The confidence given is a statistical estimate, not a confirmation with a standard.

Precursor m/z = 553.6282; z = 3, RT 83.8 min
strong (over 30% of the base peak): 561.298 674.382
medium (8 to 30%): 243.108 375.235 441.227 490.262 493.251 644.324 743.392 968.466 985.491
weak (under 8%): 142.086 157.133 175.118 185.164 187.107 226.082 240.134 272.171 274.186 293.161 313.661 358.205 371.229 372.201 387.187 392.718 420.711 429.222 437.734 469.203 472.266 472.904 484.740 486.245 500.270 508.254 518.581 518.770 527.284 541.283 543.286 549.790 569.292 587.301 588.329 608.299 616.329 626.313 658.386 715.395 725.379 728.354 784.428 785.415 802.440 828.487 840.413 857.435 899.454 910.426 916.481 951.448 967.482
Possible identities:
  K(cm)ALESGVNQLADTVR, probability 75%
Ion assignments: [(175.12, "y1"), (274.19, "y2"), (375.24, "y3"), (490.26, "y4"), (561.30, "y5"), (674.38, "y6"), (802.44, "y7"), (916.48, "y8"), (371.23, "b3"), (500.27, "b4"), (587.30, "b5"), (644.32, "b6"), (743.39, "b7"), (372.20, "b7²⁺"), (857.44, "b8"), (429.22, "b8²⁺"), (985.49, "b9"), (493.25, "b9²⁺"), (549.79, "b10²⁺"), (358.21, "y3-NH3"), (543.29, "y5-H2O"), (784.43, "y7-H2O"), (785.42, "y7-NH3"), (392.72, "y7-H2O²⁺"), (899.45, "y8-NH3"), (240.13, "b2-H2O"), (569.29, "b5-H2O"), (626.31, "b6-H2O"), (313.66, "b6-H2O²⁺"), (725.38, "b7-H2O"), (840.41, "b8-NH3"), (420.71, "b8-NH3²⁺"), (967.48, "b9-H2O"), (968.47, "b9-NH3"), (484.74, "b9-NH3²⁺"), (541.28, "b10-NH3²⁺"), (616.33, "a6"), (715.40, "a7"), (243.11, "internal NQ"), (387.19, "internal LESG")]

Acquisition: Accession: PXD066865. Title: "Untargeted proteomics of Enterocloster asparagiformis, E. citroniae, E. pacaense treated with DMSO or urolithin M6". Sample conditions: material: cell lysate; treatment: vehicle (DMSO); time: 4 h. The peptides come from proteins digested with trypsin. What were the spectra measured on? Orbitrap Fusion.